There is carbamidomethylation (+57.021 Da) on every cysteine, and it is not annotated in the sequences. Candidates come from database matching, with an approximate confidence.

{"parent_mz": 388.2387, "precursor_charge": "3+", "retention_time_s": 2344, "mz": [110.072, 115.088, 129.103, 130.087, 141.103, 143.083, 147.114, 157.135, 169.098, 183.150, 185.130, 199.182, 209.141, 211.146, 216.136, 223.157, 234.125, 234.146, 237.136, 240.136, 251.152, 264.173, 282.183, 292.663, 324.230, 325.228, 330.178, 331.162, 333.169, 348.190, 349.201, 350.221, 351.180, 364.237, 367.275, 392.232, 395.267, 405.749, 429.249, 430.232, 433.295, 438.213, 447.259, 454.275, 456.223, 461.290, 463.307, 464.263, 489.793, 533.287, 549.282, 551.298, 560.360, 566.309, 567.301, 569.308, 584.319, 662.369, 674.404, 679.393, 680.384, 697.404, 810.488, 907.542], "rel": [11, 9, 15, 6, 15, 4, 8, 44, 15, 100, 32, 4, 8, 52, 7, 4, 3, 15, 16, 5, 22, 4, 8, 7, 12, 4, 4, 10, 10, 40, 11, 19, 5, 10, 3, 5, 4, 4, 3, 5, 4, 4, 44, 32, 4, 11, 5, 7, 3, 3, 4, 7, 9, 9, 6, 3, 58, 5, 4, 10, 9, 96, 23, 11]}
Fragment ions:
147.11: y1 +K
234.15: y2 +S
348.19: y3 +N
447.26: y4 +V
584.32: y5 +H
292.66: y5++
697.40: y6 +L
349.20: y6++
810.49: y7 +I
405.75: y7++
907.54: y8 +P
454.28: y8++
489.79: y9++ +A
185.13: b2 +IA
129.10: y1-H2O
130.09: y1-NH3
216.14: y2-H2O
330.18: y3-H2O
331.16: y3-NH3
429.25: y4-H2O
430.23: y4-NH3
566.31: y5-H2O
679.39: y6-H2O
157.14: a2
115.09: int AA-CO
141.10: int AP-CO
143.08: int AA
169.10: int AP
183.15: int PI-CO
209.14: int HV-CO
211.15: int PI
223.16: int LH-CO
237.14: int HV
240.14: int AAP
251.15: int LH
282.18: int API
324.23: int PIL
350.22: int LHV
351.18: int HVN
364.24: int ILH
395.27: int APIL
438.21: int HVNS
461.29: int PILH
463.31: int ILHV
464.26: int LHVN
560.36: int PILHV
674.40: int PILHVN
110.07: immonium H
Peptide: IAAPILHVNSK
Assignment confidence: 0.99
Theoretical neutral mass: 1161.6870 Da | Precursor error: +6.2 ppm | Explained intensity: 92% | Bond coverage: 9 of 10 | Observed mass: 1161.694 Da

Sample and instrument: Derived from Homo sapiens. Precursors were fragmented using HCD.